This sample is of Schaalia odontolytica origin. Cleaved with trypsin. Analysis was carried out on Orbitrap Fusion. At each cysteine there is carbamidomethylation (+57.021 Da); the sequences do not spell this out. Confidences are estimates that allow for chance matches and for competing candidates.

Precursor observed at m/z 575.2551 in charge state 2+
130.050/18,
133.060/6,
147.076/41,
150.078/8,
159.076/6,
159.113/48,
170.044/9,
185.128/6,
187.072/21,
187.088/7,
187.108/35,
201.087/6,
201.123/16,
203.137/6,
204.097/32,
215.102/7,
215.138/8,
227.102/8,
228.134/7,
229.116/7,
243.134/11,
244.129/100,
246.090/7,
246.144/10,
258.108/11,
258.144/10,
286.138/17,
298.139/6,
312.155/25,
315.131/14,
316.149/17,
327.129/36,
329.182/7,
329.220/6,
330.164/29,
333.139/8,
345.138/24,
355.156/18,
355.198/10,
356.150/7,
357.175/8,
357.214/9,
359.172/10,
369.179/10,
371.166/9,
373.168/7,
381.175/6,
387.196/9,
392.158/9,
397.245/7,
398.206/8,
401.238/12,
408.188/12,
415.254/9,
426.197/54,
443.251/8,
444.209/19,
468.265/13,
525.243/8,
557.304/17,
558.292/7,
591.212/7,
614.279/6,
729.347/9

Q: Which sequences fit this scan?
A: LSGDAIEMEAN
Estimated probability: 90%

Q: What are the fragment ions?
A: 133.060 is y1, 204.097 is y2, 333.139 is y3, 201.123 is b2, 258.144 is b3, 373.168 is b4, 444.209 is b5, 187.072 is y2-NH3, 315.131 is y3-H2O, 355.156 is b4-H2O, 426.197 is b5-H2O, 357.175 is internal-GDAI

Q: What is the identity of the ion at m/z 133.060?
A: m/z: 133.060 | Ion: y1 | Description: the last residue (N), charge 1+

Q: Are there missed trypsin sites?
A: The peptide contains none.

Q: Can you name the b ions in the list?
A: b2, b3, b4 and b5.